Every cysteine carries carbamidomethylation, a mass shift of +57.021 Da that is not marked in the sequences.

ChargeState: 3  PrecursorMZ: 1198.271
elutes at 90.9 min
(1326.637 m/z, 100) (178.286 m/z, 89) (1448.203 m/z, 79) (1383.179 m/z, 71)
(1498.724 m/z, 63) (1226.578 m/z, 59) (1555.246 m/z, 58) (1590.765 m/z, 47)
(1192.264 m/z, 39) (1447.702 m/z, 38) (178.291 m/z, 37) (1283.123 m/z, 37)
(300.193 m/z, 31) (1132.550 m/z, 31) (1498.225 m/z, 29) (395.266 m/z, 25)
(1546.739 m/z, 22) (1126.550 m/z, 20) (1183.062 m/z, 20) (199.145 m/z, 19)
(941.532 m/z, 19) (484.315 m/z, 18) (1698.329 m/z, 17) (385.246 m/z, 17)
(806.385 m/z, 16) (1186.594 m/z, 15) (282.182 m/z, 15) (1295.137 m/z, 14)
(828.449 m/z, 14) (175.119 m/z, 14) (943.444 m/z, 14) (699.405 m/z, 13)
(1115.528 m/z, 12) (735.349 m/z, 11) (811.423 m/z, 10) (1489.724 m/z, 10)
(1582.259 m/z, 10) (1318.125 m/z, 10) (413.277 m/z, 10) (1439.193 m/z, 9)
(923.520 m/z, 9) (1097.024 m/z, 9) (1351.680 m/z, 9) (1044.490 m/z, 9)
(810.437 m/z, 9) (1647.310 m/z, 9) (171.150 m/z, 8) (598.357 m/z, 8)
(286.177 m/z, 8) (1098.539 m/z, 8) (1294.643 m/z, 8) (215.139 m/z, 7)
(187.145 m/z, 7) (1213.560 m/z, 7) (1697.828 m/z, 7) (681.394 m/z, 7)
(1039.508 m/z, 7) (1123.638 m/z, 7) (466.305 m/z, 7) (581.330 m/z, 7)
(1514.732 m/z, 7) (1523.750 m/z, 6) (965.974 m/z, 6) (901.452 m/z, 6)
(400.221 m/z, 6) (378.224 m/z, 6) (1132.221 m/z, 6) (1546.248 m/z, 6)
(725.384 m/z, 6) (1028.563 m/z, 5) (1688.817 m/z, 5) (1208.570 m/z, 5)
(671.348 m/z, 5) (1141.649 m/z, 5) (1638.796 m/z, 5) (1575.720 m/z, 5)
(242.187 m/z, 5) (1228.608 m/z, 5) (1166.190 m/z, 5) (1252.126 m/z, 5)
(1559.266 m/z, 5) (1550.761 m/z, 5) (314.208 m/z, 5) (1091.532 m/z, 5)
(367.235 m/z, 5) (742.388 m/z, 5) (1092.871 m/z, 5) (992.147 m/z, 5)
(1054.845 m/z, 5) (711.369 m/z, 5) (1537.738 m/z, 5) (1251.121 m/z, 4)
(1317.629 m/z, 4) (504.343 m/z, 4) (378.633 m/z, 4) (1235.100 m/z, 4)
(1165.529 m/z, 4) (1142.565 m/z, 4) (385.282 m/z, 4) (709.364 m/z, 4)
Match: VVTLANTEISLSTADFELLW[Dioxidation]ELATHAGQIM[Oxidation]DR
ID confidence: probable, 85%
PTMs: dioxidation on W20 and oxidation on M30
Molecular formula: C157H250N40O54S
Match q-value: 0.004
Protein match: Transcriptional regulatory protein RstA (rstA, P52108)
Protein positions: 152-183
Organism: Escherichia coli
Precursor neutral mass: 3591.791 Da
Labelled peaks: 171.150 = a2+, 175.119 = y1+, 187.145 = int. TL-CO, 199.145 = b2+, 215.139 = int. TL, 282.182 = b3-H2O+, 286.177 = int. TLA, 300.193 = b3+, 314.208 = int. VTL, 385.246 = int. VTLA, 385.282 = a4+, 395.266 = b4-H2O+, 400.221 = int. TLAN, 413.277 = b4+, 466.305 = b5-H2O+, 484.315 = b5+, 581.330 = b6-NH3+, 598.357 = b6+, 671.348 = y6-CH4SO+, 681.394 = b7-H2O+, 699.405 = b7+, 735.349 = y6+, 742.388 = y7-CH4SO+, 806.385 = y7+, 810.437 = b8-H2O+, 811.423 = b8-NH3+, 828.449 = b8+, 901.452 = y15++, 923.520 = b9-H2O+, 941.532 = b9+, 943.444 = y8+, 965.974 = y16++, 1028.563 = b10+, 1039.508 = y17++, 1044.490 = y9+, 1097.024 = y18++, 1098.539 = y29+++, 1115.528 = y10+, 1123.638 = b11-H2O+, 1132.221 = y30+++, 1141.649 = b11+, 1183.062 = y20++, 1192.264 = precursor-H2O+++, 1226.578 = y21++, 1228.608 = y11+, 1251.121 = y22-CH4SO++, 1283.123 = y22++, 1294.643 = y23-CH4SO++, 1295.137 = y23-CH4SO++ 13C, 1317.629 = y23-H2O++, 1318.125 = y23-NH3++, 1326.637 = y23++, 1383.179 = y24++, 1439.193 = y25-NH3++, 1447.702 = y25++, 1448.203 = y25++ 13C, 1489.724 = y26-NH3++, 1498.225 = y26++, 1498.724 = y26++ 13C, 1546.248 = y27-H2O++, 1546.739 = y27-NH3++, 1555.246 = y27++, 1575.720 = y13+, 1582.259 = y28-NH3++, 1590.765 = y28++, 1638.796 = y29-NH3++, 1647.310 = y29++, 1688.817 = y14+, 1697.828 = y30++, 1698.329 = y30++ 13C

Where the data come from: The sample was taken from Escherichia coli. The sample: fraction: peptide SEC fraction 5. Cleaved with trypsin. Instrument used: Orbitrap Fusion Lumos. Fragmentation used: HCD.